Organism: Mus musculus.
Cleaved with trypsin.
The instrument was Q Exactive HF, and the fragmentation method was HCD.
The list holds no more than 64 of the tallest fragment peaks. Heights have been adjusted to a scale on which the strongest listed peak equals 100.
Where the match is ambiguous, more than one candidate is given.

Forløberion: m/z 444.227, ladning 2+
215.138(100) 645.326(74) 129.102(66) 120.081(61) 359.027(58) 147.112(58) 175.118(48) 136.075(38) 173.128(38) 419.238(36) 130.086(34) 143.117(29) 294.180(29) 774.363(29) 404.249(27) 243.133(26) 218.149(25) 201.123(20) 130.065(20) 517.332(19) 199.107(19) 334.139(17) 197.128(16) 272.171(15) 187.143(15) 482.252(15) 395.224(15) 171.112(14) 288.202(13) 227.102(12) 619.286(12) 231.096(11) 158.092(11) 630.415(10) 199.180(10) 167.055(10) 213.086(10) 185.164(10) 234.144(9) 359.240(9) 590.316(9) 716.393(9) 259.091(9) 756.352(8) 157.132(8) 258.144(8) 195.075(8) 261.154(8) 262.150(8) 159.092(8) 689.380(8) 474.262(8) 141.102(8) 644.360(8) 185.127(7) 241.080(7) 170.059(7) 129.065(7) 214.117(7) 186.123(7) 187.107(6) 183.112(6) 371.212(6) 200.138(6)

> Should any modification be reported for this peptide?
No, none to report.

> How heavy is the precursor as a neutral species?
886.439 Da, i.e. (m/z − 1.00728) × 2.

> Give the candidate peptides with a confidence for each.
- LEYSTFK (firm, 99%)

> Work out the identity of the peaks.
y1 (147.112), y2 (294.180), y3 (395.224), y5 (645.326), y6 (774.363), b2 (243.133), y1-H2O (129.102), y1-NH3 (130.086), y6-H2O (756.352), a2 (215.138), imm F (120.081), imm Y (136.075)

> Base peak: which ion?
The peak at m/z 215.138 belongs to a2, i.e. the first 2 residues (LE), charge 1+, minus CO.